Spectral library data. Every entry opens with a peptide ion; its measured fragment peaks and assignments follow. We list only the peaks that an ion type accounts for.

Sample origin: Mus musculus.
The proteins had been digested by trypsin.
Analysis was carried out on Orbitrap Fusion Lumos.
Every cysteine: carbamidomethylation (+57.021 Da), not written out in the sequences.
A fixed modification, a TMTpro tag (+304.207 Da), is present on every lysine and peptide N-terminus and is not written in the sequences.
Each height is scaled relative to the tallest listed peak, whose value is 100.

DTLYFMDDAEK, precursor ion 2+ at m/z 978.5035
BEGIN PEAKS
120.081:23 (imm. F)
136.076:19 (imm. Y)
305.215:69 (tag ion)
392.249:18 (a1)
420.243:82 (b1)
451.324:97 (y1)
493.301:15 (a2)
521.291:82 (b2)
606.379:35 (a3)
616.362:16 (b3-H2O)
634.378:100 (b3)
651.401:59 (y3)
766.430:32 (y4)
769.445:39 (a4)
797.441:87 (b4)
881.457:23 (y5)
916.512:17 (a5)
944.517:57 (b5)
1012.500:25 (y6)
1159.578:22 (y7)
1190.564:22 (b7)
1305.609:23 (b8)
1505.706:14 (b10)
END PEAKS
P(correct): 99%

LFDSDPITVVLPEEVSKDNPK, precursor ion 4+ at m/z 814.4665
BEGIN PEAKS
120.081:5 (imm. F)
173.129:3 (int TV-CO)
183.150:10 (int PI-CO)
199.108:2 (int PE-CO)
201.125:8 (int TV)
211.146:4 (int PI)
227.104:5 (int PE)
274.691:3 (y2^2)
294.182:39 (int PIT-H2O)
300.192:4 (int TVV)
305.217:6 (tag ion)
312.194:8 (int PIT)
356.146:7 (int PEE)
418.300:12 (b1)
451.323:8 (y1)
548.377:24 (y2)
565.364:6 (b2)
605.382:5 (y5^2)
648.893:3 (y6^2)
649.398:5 (y6^2+i)
662.417:7 (y3)
680.399:10 (b3)
749.427:6 (b4-H2O)
767.433:6 (b4)
777.451:5 (y4)
864.443:5 (b5-H2O)
876.002:39 (y10^2)
882.456:100 (b5)
932.542:4 (y11^2)
1175.643:10 (b8-H2O)
END PEAKS
P(correct): 99%